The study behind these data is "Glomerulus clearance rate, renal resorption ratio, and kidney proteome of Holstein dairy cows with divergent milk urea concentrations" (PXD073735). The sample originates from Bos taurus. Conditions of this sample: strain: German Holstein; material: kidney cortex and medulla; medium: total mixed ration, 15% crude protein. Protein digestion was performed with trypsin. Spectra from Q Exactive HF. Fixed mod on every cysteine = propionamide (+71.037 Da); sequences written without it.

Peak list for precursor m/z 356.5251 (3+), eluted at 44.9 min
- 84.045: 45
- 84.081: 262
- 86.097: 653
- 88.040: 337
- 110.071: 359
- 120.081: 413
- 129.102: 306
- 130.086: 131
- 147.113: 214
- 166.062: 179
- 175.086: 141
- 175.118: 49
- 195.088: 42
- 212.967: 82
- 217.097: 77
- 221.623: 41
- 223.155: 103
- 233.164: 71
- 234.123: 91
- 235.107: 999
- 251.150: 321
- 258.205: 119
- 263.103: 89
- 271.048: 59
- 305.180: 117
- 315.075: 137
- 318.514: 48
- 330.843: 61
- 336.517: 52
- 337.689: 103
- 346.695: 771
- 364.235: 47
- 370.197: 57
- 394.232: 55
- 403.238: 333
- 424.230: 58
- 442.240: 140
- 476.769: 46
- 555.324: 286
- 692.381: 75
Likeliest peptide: DFIHLHGTK
Est. probability: 0.99
Runners-up: none found
Elemental formula: C49H74N14O13
Calculated monoisotopic mass: 1066.5560 Da
Precursor mass error: -2.3 ppm
Intensity explained: 83%
Cleavages seen: 7 of 8
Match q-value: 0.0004
Protein's organism: Bos taurus
Precursor neutral mass: 1066.553 Da
Peptide ends: one end was not made by the enzyme
Residues whose order the peaks leave open: G7-T8
Assigned peaks: a2 = 235.107; y6^2 = 346.695; imm(L/I) = 86.097; imm(F) = 120.081; imm(H) = 110.071; a1 = 88.040; y7^2 = 403.238; internal-IH = 251.150; y1-H2O = 129.102; y5 = 555.324; imm(K-NH3) = 84.081; y1 = 147.113; y4 = 442.240; y1-NH3 = 130.086; y3 = 305.180; internal-IH-CO = 223.155; y6-H2O^2 = 337.689; b2 = 263.103; y6 = 692.381; y4-H2O = 424.230; y7-H2O^2 = 394.232; internal-IHL = 364.235; y8^2 = 476.769; internal-HG = 195.088; y4^2 = 221.623